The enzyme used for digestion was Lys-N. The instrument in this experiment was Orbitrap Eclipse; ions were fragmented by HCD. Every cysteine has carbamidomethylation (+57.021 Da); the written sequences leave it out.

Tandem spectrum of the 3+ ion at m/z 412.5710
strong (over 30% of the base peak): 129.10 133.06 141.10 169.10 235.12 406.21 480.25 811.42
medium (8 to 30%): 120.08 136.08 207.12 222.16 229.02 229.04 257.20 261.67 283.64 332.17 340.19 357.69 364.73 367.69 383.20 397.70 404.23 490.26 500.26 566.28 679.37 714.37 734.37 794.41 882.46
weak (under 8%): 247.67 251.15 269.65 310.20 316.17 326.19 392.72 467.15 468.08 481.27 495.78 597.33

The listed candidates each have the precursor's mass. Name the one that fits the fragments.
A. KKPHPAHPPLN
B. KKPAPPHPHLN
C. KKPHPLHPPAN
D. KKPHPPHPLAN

Selected: B, KKPAPPHPHLN. For the b and y ions, the match counts are 6 for A, 14 for B, 5 for C and 5 for D.

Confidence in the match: 99%
Fragment assignments:
- b2^2+, 129.10
- y1, 133.06
- internal PA-CO, 141.10
- internal PA, 169.10
- internal PH-CO, 207.12
- internal PH, 235.12
- internal HL, 251.15
- b2, 257.20
- b5^2+, 261.67
- b6^2+, 310.20
- internal PPH, 332.17
- y6^2+, 357.69
- y3, 383.20
- y7-NH3^2+, 397.70
- y7^2+, 406.21
- y4, 480.25
- y9^2+, 490.26
- b9^2+, 495.78
- internal PPHPH, 566.28
- y6, 714.37
- y7, 811.42
- y8, 882.46